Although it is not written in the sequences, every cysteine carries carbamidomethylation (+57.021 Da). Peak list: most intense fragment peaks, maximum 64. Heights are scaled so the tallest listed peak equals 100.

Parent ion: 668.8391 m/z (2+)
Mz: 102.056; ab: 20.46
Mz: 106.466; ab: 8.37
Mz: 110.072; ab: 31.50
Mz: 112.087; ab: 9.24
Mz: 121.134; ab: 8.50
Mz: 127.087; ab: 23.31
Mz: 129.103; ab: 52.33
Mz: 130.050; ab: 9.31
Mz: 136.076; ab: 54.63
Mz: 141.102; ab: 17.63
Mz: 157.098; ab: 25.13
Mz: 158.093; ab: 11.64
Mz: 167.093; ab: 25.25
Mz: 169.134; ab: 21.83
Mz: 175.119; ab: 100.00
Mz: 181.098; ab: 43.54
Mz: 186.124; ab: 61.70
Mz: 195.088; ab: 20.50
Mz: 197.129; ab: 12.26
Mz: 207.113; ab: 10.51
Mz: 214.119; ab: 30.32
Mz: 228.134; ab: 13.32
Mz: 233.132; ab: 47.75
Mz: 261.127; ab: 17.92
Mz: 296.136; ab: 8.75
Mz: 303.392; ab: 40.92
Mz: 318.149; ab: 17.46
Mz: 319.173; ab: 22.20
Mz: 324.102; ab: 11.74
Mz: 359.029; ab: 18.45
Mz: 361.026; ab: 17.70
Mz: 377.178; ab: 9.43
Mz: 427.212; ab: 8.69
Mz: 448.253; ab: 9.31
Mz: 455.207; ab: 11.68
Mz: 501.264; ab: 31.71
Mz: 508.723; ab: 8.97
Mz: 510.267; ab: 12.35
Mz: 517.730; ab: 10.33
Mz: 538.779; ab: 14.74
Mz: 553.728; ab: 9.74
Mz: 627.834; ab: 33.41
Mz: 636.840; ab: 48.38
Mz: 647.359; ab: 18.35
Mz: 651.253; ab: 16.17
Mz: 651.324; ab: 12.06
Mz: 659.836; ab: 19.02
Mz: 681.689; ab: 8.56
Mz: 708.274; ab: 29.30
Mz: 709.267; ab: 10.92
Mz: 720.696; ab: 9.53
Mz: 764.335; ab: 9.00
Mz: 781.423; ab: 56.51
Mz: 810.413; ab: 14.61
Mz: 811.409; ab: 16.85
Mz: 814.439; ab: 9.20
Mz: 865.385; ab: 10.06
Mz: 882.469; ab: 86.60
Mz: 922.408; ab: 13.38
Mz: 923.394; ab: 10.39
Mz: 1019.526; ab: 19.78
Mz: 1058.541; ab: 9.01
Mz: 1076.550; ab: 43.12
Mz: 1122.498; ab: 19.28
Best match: M[Oxidation]IGHTGYITTAR
Confidence in the match: firm
Mods: oxidation on M1
Error: +2.3 ppm
Share of listed intensity explained: 50%
Measured neutral mass: 1335.664 Da
Order not shown by the fragments: M1-I2, G6-I8, T9-A11
Peak assignments: Imm-H = 110.07 | Imm-R-NH3 = 112.09 | Imm-Y = 136.08 | y1-NH3 = 158.09 | internal-GH-CO = 167.09 | y1 = 175.12 | internal-GH = 195.09 | b2-CH4SO = 197.13 | a2 = 233.13 | b2 = 261.13 | internal-GHT = 296.14 | b3 = 318.15 | a4 = 427.21 | y4 = 448.25 | b4 = 455.21 | y9-H2O++ = 501.26 | y9++ = 510.27 | y10++ = 538.78 | precursor-CH4SO++ = 636.84 | precursor-H2O++ = 659.84 | y7 = 781.42 | y8 = 882.47 | y9 = 1019.53 | y10-H2O = 1058.54 | y10 = 1076.55

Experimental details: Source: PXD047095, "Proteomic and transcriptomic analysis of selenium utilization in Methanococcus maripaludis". Sample source (organism): Methanococcus maripaludis. Digestion of the proteins employed trypsin. Setup: Q Exactive, HCD.